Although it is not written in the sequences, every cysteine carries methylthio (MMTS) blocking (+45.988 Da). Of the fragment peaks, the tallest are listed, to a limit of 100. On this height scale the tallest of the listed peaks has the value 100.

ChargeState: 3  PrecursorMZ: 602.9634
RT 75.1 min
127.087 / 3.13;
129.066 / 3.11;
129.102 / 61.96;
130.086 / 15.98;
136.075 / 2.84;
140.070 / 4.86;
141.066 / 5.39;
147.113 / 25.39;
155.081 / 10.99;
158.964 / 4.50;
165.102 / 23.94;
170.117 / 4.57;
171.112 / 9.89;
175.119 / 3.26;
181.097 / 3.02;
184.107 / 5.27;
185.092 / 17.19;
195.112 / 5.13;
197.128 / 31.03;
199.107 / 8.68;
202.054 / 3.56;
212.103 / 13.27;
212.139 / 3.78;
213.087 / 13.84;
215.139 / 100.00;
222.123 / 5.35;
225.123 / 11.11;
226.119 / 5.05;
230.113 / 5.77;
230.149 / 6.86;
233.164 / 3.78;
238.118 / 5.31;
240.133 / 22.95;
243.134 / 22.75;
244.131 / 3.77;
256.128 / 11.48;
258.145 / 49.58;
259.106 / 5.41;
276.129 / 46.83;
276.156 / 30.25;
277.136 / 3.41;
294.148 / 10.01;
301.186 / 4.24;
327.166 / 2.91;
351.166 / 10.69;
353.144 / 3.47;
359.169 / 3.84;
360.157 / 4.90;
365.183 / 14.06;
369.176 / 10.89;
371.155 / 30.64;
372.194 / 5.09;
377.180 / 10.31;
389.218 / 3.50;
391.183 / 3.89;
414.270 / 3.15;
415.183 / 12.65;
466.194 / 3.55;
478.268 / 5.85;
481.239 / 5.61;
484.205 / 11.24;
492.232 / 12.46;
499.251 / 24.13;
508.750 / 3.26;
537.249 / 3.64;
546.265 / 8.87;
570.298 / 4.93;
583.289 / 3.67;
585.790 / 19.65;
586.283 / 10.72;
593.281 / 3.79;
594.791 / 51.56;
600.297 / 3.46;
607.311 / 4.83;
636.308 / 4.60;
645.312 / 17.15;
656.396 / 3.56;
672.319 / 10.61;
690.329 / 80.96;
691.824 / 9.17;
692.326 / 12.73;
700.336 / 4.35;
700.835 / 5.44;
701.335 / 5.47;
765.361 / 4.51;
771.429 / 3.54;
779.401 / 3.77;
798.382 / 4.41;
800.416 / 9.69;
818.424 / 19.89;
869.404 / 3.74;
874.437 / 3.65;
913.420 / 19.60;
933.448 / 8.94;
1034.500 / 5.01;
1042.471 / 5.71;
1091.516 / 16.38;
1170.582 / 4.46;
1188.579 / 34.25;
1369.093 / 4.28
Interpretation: ELFQTPGTDKPTTDEK - 99%
Mods: none | Calculated monoisotopic mass: 1805.8683 Da | Share of listed intensity explained: 67% | Bond coverage: 13 of 15 | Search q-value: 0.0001 | Taxon: Homo sapiens | Neutral mass: 1805.868 Da
Annotated peaks: internal PG-CO at 127.087; y1-H2O at 129.102; y1-NH3 at 130.086; y1 at 147.113; internal PG at 155.081; internal TP-CO at 171.112; internal TP-H2O at 181.097; internal TP at 199.107; internal QT-H2O at 212.103; a2 at 215.139; b2-H2O at 225.123; internal QT at 230.113; internal TPG-H2O at 238.118; b2 at 243.134; internal DK at 244.131; internal TPG at 256.128; y2-H2O at 258.145; y2 at 276.156; internal QTP at 327.166; internal FQT-H2O at 359.169; internal PGTD at 371.155; b3-H2O at 372.194; internal FQT at 377.180; internal LFQ at 389.218; y3 at 391.183; internal PTTD at 415.183; y4 at 492.232; internal PGTDK at 499.251; y9-H2O++ at 508.750; y10-H2O++ at 537.249; y10++ at 546.265; y11-H2O++ at 585.790; y11-NH3++ at 586.283; y5 at 593.281; y11++ at 594.791; y12-H2O++ at 636.308; y12++ at 645.312; y6-H2O at 672.319; y6 at 690.329; b13-NH3++ at 700.336; y13-NH3++ at 700.835; y13-NH3++ isotope at 701.335; y7-H2O at 800.416; y7 at 818.424; b8 at 874.437; y8 at 933.448; y9 at 1034.500; y10 at 1091.516; y11-H2O at 1170.582; y11 at 1188.579

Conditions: The sample originates from Homo sapiens. Experimental condition: strain: MV4-11; material: nuclear extract of leukemia cells; treatment: anti-BRD4 pull-down; extract: BRD4 immunopurification, on-bead digest. The digesting enzyme was trypsin. MS2 spectra: HCD, acquired on Q Exactive.